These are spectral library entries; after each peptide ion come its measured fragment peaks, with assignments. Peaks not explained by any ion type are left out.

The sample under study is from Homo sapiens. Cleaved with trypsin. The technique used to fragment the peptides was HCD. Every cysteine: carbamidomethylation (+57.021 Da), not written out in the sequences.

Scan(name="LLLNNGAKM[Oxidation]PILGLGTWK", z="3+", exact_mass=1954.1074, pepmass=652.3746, peaks=[(129.102, 185, "y1-H2O+"), (147.113, 74, "y1+"), (159.092, 125, "Imm-W"), (199.180, 1000, "a2+"), (227.175, 626, "b2+"), (228.133, 85, "internal-LN"), (333.192, 244, "y2+"), (357.151, 38, "internal-NNGA"), (434.239, 41, "y3+"), (473.251, 44, "y4-H2O+"), (491.261, 220, "y4+"), (604.344, 103, "y5+"), (661.367, 453, "y6+"), (679.376, 37, "b7-NH3+"), (694.393, 43, "y13++"), (774.451, 623, "y7+"), (808.434, 154, "y15++"), (824.492, 112, "b8+"), (832.980, 281, "y16-CH4SO++"), (864.972, 272, "y16++"), (887.535, 40, "y8+"), (971.540, 38, "b9+"), (984.586, 372, "y9+"), (1131.622, 77, "y10+")])
P(correct): 99%